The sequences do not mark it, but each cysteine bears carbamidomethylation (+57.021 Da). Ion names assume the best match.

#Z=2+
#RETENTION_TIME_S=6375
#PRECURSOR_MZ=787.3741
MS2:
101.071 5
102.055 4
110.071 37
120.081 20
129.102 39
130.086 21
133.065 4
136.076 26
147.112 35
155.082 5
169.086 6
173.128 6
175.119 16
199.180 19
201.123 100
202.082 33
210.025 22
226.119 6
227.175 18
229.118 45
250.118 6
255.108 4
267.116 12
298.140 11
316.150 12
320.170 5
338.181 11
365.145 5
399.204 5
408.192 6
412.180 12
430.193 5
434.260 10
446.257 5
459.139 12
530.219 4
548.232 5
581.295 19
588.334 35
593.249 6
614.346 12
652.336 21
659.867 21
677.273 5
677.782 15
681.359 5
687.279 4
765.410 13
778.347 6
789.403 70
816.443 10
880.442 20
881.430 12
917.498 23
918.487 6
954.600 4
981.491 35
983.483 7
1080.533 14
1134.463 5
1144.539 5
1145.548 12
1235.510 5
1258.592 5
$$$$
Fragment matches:
147.112 y1 +K
434.260 y4 +STV
581.295 y5 +M(ox)
652.336 y6 +A
765.410 y7 +L
880.442 y8 +D
981.491 y9 +T
1144.539 y10 +Y
1258.592 y11 +N
229.118 b2 +DL
316.150 b3 +S
430.193 b4 +N
593.249 b5 +Y
129.102 y1-H2O
130.086 y1-NH3
588.334 y6-CH4SO
816.443 y8-CH4SO
298.140 b3-H2O
412.180 b4-H2O
677.273 b6-NH3
201.123 a2
202.082 internal SN
365.145 internal SNY
136.076 Y immonium
Hits:
1. DLSNYTDLAM(ox)STVK, probability 99%
PTMs: oxidation on M10 | Molecular formula: C66H108N16O26S | Theoretical neutral mass: 1572.7341 Da | Explained intensity: 53% | Bond coverage: 10 of 13 | Protein match: Cleavage and polyadenylation specificity factor subunit 3 (CPSF3, Q9UKF6) | Taxon: Homo sapiens | Neutral mass: 1572.734 Da | Residues the ladder does not order: D1-L2, S11-V13

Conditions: Sample from Homo sapiens. Conditions of this sample: strain: primary erythroid progenitor (CFU-E) cells; material: whole cell lysate; clinical group: healthy donor; treatment: unstimulated, growth factor deprived; method: label-free LC-MS/MS, Q Exactive. How were the ions fragmented? By HCD.